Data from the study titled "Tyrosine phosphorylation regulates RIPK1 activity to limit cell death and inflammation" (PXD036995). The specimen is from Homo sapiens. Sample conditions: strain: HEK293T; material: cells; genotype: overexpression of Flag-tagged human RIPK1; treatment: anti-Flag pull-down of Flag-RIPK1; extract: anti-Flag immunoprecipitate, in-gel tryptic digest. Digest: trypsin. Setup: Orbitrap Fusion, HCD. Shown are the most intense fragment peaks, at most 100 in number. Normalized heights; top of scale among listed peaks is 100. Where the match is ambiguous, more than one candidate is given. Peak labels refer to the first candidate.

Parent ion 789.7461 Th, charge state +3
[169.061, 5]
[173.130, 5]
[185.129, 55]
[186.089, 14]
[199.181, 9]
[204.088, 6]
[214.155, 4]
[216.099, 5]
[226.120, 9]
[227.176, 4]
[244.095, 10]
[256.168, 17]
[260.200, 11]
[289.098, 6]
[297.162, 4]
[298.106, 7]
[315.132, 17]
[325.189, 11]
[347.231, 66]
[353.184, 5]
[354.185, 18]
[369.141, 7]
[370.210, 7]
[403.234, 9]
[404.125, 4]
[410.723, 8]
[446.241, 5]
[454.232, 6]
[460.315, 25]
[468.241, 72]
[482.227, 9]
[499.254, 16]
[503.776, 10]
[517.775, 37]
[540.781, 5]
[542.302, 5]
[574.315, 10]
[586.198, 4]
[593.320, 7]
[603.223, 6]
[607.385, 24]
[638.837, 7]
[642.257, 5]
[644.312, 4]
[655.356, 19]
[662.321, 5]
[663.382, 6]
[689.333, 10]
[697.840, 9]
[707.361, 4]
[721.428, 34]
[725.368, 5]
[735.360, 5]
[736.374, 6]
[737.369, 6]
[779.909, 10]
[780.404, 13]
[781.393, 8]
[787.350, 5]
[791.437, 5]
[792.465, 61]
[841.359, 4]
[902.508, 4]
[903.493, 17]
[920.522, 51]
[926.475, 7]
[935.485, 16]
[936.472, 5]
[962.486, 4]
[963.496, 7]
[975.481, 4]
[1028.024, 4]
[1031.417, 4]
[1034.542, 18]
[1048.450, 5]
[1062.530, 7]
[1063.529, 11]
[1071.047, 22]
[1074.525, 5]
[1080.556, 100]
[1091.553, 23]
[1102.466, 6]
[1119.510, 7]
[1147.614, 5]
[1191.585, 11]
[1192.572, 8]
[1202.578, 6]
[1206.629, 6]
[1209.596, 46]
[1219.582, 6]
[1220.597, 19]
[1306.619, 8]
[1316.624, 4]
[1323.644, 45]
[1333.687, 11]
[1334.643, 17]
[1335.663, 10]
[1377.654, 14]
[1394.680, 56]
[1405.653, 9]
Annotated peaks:
- y4, 403.234
- y6 +FI, 663.382
- y7 +Q, 791.437
- y10 +GNE, 1091.553
- y11 +E, 1220.597
- b5, 593.320
- b5++, 297.162
- b6 +N, 707.361
- b6++, 354.185
- b7++ +I, 410.723
- b8 +D, 935.485
- b8++, 468.241
- b9 +V, 1034.542
- b9++, 517.775
- b10 +L, 1147.614
- b10++, 574.315
- b11++ +E, 638.837
- b12 +G, 1333.687
- y10-NH3, 1074.525
- y11-H2O, 1202.578
- internal-INAA, 370.210
- internal-FINA, 446.241
Candidates, best first: {"RLGEHNIDVLEGNEQFINAAK": "almost certain, 99%"}
Modified residues: none; Monoisotopic mass: 2366.1979 Da; Share of listed intensity explained: 21%; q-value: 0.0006; From protein: Trypsin (P00761); Residues the ladder does not order: R1-H5, N13-E14, F16-I17, N18-K21